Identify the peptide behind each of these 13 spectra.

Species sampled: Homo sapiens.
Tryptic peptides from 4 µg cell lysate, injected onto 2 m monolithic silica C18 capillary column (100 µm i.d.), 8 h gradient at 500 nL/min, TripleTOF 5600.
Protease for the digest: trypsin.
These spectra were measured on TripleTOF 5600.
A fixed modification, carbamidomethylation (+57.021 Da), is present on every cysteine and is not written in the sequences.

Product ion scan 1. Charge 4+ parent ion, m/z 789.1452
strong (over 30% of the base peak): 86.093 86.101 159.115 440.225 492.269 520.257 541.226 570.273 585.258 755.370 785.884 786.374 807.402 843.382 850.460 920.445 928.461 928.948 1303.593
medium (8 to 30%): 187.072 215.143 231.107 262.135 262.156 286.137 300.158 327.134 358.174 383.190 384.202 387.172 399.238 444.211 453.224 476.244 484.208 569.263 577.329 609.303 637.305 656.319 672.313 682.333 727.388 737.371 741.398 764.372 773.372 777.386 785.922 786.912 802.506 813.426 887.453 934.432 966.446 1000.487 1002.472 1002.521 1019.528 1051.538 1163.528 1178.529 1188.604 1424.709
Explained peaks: 785.884: y14++, 755.370: b8-H2O, 928.461: y17++, 807.402: y7, 159.115: a2, 843.382: y15++, 1303.593: y11, 541.226: b6-H2O, 383.190: internal GLDP, 737.371: y13++, 484.208: b5-H2O, 262.135: y2, 773.372: b8, 672.313: b7, 777.386: y14-NH3++, 300.158: internal IGE
Candidate: SVEDAGITIIGELGLDPGLDHMLAMETIDK
Confidence in the match: high
Could also be: none
Bond coverage: 9 of 29
Source protein: Alpha-aminoadipic semialdehyde synthase, mitochondrial (AASS, Q9UDR5)
Residues whose order the peaks leave open: S1-I7, I9-L13, G14-L15, G18-L19, D20-L23, A24-I28, D29-K30

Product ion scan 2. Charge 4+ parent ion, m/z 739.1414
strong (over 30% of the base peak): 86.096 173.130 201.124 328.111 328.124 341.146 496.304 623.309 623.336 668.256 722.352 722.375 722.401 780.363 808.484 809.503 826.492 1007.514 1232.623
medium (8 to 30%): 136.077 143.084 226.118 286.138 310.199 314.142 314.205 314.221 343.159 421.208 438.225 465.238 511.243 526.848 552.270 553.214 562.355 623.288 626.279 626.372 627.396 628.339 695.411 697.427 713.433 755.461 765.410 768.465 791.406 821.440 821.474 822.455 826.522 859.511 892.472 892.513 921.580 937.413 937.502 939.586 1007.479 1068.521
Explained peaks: 722.375: y6, 173.130: a2, 201.124: b2, 1232.623: y11, 328.111: internal PDD, 1007.514: y9, 623.309: y5, 780.363: y14++, 826.492: b8, 808.484: b8-H2O, 496.304: b5-H2O, 86.096: Imm-L/I, 314.205: b3, 438.225: y3, 552.270: y4, 921.580: b9-H2O, 939.586: b9, 821.440: y7, 421.208: y3-NH3, 511.243: internal PQDAV, 343.159: internal AAAE, 226.118: internal PQ, 892.472: y8, 755.461: b7, 314.142: internal ANQ, 286.138: internal DAV, 136.077: Imm-Y, 627.396: b6
Candidate: TVLLSLQALLAAAEPDDPQDAVVANQYK
Confidence in the match: very high
Could also be: none
Bond coverage: 15 of 27
Source protein: Ubiquitin-conjugating enzyme E2 K (UBE2K, P61086)
Residues whose order the peaks leave open: T1-V2, L4-L6, L10-E14, P15-D17, P18-Q19, Q26-K28

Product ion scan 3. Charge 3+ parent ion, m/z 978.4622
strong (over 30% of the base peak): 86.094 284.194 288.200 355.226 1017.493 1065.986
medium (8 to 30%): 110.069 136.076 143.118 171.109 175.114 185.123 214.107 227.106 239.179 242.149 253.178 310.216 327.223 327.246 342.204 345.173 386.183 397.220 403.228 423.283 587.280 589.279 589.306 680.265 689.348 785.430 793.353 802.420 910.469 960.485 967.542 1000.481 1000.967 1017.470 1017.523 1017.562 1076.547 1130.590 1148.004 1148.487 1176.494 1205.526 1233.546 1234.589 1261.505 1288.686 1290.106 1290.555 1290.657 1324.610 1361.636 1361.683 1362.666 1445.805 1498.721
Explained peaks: 288.200: y2, 284.194: b3, 1017.493: y10, 1065.986: y19++, 86.094: Imm-L/I, 242.149: internal ALG, 143.118: a2, 1233.546: y22++, 1498.721: y14, 960.485: y9, 1000.481: y10-NH3, 1361.636: y13, 1130.590: y11, 136.076: Imm-Y, 110.069: Imm-H, 785.430: b8-H2O, 171.109: b2, 403.228: y3, 802.420: y7
Candidate: GLLALGDYMNVQCHACIGGTNVGEDIR
Confidence in the match: high
Could also be: none
Bond coverage: 12 of 26
Source protein: Eukaryotic initiation factor 4A-III (EIF4A3, P38919)
Residues whose order the peaks leave open: G1-L2, A4-L5, G6-Y8, M9-C13, A15-C16, G19-T20, N21-E24, I26-R27

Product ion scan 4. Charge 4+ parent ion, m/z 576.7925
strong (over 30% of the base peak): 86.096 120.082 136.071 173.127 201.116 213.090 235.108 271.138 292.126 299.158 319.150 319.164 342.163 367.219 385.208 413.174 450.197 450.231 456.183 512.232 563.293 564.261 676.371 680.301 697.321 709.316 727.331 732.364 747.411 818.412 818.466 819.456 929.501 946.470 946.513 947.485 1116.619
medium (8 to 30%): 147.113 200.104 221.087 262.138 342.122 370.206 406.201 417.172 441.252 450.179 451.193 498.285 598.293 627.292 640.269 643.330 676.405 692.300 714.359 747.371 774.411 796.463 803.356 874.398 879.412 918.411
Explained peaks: 563.293: y5, 676.371: y6, 727.331: b7, 747.411: y7, 86.096: Imm-L/I, 173.127: a2, 319.164: y3, 818.466: y8, 1116.619: y11, 709.316: b7-H2O, 450.197: y4, 946.513: y9, 200.104: internal GAA, 879.412: b9-H2O, 147.113: y1, 262.138: y2
Candidate: SINPDEAVAYGAAVQAAILMGDK
Confidence in the match: high
Could also be: none
Bond coverage: 11 of 22
Residues whose order the peaks leave open: S1-A7, V8-A12, A13-V14

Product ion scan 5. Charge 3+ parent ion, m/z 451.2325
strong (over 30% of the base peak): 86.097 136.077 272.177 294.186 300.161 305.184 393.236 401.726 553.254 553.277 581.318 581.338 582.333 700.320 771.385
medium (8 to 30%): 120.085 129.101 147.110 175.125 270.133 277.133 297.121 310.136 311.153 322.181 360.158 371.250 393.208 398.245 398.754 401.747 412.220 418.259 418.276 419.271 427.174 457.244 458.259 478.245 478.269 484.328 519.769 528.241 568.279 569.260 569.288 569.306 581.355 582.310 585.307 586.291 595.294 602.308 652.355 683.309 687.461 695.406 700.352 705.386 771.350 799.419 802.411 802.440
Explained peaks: 553.254: b5, 581.338: y5, 86.097: Imm-L/I, 305.184: y3, 136.077: Imm-Y, 700.320: b6, 310.136: internal PPD, 418.259: y4, 652.355: y6, 683.309: b6-NH3, 147.110: y1, 129.101: y1-H2O, 528.241: internal PPDFA, 277.133: b5++, 771.350: b7, 799.419: y7
Candidate: DKPPDFAYLASK
Confidence in the match: high
Could also be: none
Bond coverage: 6 of 11
Source protein: RNA N(6)-adenosine-methyltransferase METTL16 (METTL16, Q86W50)
Residues whose order the peaks leave open: D1-D5, A10-S11

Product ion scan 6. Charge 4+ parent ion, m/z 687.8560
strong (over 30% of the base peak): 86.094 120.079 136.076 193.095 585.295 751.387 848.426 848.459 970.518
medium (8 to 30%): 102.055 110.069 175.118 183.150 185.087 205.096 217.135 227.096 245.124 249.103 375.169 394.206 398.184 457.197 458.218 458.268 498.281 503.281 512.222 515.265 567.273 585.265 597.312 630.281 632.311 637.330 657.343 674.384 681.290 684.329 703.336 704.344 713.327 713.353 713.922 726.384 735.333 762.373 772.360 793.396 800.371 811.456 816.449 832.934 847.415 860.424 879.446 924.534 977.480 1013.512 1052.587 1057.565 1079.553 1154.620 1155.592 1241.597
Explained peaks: 86.094: Imm-L/I, 175.118: y1, 630.281: b7, 110.069: Imm-H, 811.456: y7, 924.534: y8, 674.384: y6, 800.371: b9, 102.055: Imm-E, 832.934: y16++, 1052.587: y9
Candidate: VSGEEGAVAAAAAGAAADQVQLHSELLGR
Confidence in the match: high
Could also be: none
Bond coverage: 8 of 28
Source protein: Homeobox protein SIX4 (SIX4, Q9UIU6)
Residues whose order the peaks leave open: V1-A7, V8-A9, G14-V20, S24-G28

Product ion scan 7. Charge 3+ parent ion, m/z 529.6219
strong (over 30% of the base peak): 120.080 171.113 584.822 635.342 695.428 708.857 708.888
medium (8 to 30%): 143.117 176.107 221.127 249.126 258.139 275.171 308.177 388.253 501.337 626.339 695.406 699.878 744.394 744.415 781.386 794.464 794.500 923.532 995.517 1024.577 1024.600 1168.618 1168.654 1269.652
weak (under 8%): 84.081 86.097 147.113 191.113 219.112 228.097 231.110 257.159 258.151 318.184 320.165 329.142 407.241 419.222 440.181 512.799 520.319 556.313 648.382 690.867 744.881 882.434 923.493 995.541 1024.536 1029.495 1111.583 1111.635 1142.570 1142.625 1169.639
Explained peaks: 708.888: y13++, 635.342: y12++, 584.822: y11++, 120.080: Imm-F, 695.428: y6, 171.113: b2, 794.500: y7, 143.117: a2, 221.127: internal FT-CO, 1168.618: y11, 923.532: y8, 275.171: y2, 249.126: internal FT, 744.394: y14++, 388.253: y3, 501.337: y4, 699.878: y13-H2O++, 626.339: y12-H2O++, 1024.577: y9, 318.184: b3, 556.313: y10++, 512.799: y9++, 147.113: y1, 219.112: internal AF, 407.241: internal VGHL, 84.081: Imm-K-NH3, 86.097: Imm-L/I, 257.159: y2-H2O, 419.222: b4
Candidate: VAFTGSTEVGHLIQK
Confidence in the match: very high
Could also be: none
Bond coverage: 13 of 14
Source protein: Aldehyde dehydrogenase X, mitochondrial (ALDH1B1, P30837)
Residues whose order the peaks leave open: G10-H11

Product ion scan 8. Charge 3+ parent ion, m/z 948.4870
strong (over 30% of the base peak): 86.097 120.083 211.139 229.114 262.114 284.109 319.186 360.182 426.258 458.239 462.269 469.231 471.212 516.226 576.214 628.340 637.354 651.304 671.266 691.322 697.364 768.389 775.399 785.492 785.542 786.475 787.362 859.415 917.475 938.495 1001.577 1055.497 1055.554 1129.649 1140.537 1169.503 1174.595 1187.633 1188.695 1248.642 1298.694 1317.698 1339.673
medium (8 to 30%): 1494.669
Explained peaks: 859.415: b8, 1001.577: y9, 785.492: y7, 628.340: b6, 1055.554: b10, 462.269: y4, 1187.633: y11, 86.097: Imm-L/I
Candidate: ALQIAMCAPVMVELEGETDPLLIAMK
Confidence in the match: high
Could also be: none
Bond coverage: 7 of 25
Source protein: DNA-directed RNA polymerases I, II, and III subunit RPABC2 (POLR2F, P61218)
Residues whose order the peaks leave open: A1-M6, C7-A8, P9-V10, M11-E15, G16-E17, T18-D19, P20-L22, I23-K26

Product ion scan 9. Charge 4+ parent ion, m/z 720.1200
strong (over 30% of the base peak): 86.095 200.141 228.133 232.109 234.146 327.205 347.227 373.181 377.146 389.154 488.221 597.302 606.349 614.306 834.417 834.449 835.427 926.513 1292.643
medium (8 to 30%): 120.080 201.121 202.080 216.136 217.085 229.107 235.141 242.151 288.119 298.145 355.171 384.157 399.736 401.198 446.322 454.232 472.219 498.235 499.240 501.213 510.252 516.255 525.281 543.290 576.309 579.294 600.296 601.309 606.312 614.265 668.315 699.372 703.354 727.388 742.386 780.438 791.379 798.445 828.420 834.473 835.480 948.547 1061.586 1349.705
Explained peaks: 200.141: a2, 86.095: Imm-L/I, 377.146: internal FND, 347.227: y3, 614.306: b6, 228.133: b2, 834.449: y7, 234.146: y2, 1292.643: y12, 327.205: b3, 798.445: b8, 120.080: Imm-F, 288.119: internal SEA, 216.136: y2-H2O, 1061.586: y9, 242.151: internal AGI, 727.388: b7, 780.438: b8-H2O
Candidate: NLVSEAIAAGIFNDLGSGSNIDLCVISK
Confidence in the match: high
Could also be: none
Bond coverage: 10 of 27
Source protein: Proteasome subunit beta type-7 (PSMB7, Q99436)
Residues whose order the peaks leave open: N1-L2, S4-A6, A9-G16, S17-S19, N20-I21, D22-V25, S27-K28

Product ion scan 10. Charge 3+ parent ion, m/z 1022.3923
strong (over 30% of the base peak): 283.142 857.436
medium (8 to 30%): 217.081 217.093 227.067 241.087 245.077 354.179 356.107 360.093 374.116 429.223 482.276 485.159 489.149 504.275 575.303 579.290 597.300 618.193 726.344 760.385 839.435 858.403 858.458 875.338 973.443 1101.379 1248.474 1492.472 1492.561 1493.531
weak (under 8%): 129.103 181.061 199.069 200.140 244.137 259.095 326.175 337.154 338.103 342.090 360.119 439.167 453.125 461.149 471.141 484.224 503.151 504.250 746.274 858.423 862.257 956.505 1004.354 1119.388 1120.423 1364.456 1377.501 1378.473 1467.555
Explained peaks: 857.436: y8, 283.142: internal PGQ, 245.077: b2, 354.179: internal PGQA, 760.385: y7, 482.276: internal PGQAK, 504.275: y4, 575.303: y5, 489.149: b4, 217.081: a2, 618.193: b5, 429.223: y8++, 597.300: internal PGQAKD, 227.067: b2-H2O, 839.435: y8-H2O, 1467.555: b25++, 956.505: y9, 342.090: b3-H2O, 461.149: a4, 862.257: b7, 471.141: b4-H2O
Candidate: DEDEEDEEDKEEDEEEDVPGQAKDEL
Confidence in the match: high
Could also be: none
Bond coverage: 10 of 25
Source protein: Calreticulin (CALR, P27797)
Residues whose order the peaks leave open: D1-E2, D3-E4, D6-E7, E8-D17, G20-Q21, K23-E25

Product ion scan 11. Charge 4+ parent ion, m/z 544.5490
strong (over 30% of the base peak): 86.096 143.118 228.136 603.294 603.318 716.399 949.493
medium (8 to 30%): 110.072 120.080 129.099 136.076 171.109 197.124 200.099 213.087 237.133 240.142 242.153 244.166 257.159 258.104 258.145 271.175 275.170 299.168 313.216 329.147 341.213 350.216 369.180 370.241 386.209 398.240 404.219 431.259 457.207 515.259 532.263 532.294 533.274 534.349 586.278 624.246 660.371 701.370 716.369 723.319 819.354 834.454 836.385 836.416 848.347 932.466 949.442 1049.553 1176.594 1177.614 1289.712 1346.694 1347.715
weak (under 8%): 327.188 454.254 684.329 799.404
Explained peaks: 603.318: y5, 86.096: Imm-L/I, 143.118: a2, 228.136: b3, 716.399: y6, 258.145: y2-NH3, 350.216: internal LVH, 386.209: y3-H2O, 404.219: y3, 299.168: b4, 171.109: b2, 1346.694: b14, 110.072: Imm-H, 398.240: b5, 257.159: y2-H2O, 271.175: a4, 586.278: y5-NH3, 370.241: a5, 532.263: y4, 329.147: internal AQE, 275.170: y2, 237.133: internal VH
Candidate: GLGAVILVHAENGDLIAQEQK
Confidence in the match: very high
Could also be: none
Bond coverage: 10 of 20
Source protein: Dihydropyrimidinase-related protein 1 (CRMP1, Q14194)
Residues whose order the peaks leave open: G1-L2, I6-D14, Q20-K21

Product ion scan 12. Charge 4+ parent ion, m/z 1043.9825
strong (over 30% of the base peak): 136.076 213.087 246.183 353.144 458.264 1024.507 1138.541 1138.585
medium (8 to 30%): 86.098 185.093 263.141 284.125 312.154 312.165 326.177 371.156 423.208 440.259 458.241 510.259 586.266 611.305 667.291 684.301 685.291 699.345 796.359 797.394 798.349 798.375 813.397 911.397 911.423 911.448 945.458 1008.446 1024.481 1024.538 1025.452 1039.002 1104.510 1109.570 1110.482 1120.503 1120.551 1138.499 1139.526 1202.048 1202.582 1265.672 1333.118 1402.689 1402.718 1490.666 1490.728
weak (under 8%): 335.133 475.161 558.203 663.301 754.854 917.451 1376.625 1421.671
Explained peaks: 458.264: y4, 1138.541: b10, 213.087: internal PD, 246.183: y2, 1024.507: b9, 136.076: Imm-Y, 284.125: internal PDA, 911.423: b8, 1490.666: b14-H2O, 1120.551: b10-H2O, 684.301: internal PDPSTW, 1039.002: y18++, 1202.048: y20++, 1109.570: y9, 1120.503: y19++, 371.156: internal PDAS, 312.154: internal PDV, 611.305: b6, 440.259: y4-H2O, 586.266: internal PSTWN, 263.141: internal YV, 699.345: internal PSTWNL, 797.394: b7, 510.259: b5, 86.098: Imm-L/I, 185.093: internal PS, 1333.118: y22++, 326.177: b3, 1402.689: y12, 475.161: internal CANE, 1376.625: y23++, 1421.671: b13, 558.203: internal YYCA
Candidate: IPDPSTWNLNPDASYVYYCANETVHGVEFDFIPDVK
Confidence in the match: high
Could also be: none
Bond coverage: 16 of 35
Source protein: Phosphoserine aminotransferase (PSAT1, Q9Y617)
Residues whose order the peaks leave open: I1-D3, P4-S5, P11-A13, Y15-V16, C19-V24, H25-V27, E28-I32, P33-D34, V35-K36

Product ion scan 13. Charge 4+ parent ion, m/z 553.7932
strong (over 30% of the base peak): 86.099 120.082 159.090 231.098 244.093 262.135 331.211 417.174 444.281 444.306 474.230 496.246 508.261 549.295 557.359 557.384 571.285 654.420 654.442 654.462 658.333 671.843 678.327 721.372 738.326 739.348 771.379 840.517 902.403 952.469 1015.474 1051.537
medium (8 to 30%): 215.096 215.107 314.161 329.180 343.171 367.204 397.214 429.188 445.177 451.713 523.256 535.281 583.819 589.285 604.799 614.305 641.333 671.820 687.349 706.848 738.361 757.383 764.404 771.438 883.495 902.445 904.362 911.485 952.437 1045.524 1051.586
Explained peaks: 721.372: y12++, 671.843: y11++, 549.295: precursor-H2O++++, 86.099: Imm-L/I, 262.135: y2, 658.333: b7, 902.403: y7, 1015.474: y8, 739.348: y6, 771.438: b8, 429.188: internal YHQ
Candidate: VTGLTEGLVDVILYHQPDDK
Confidence in the match: high
Could also be: none
Bond coverage: 7 of 19
Source protein: Isoform 2 of Heterogeneous nuclear ribonucleoprotein R (HNRNPR, O43390-2)
Residues whose order the peaks leave open: V1-G7, D10-I12, H15-D18, D19-K20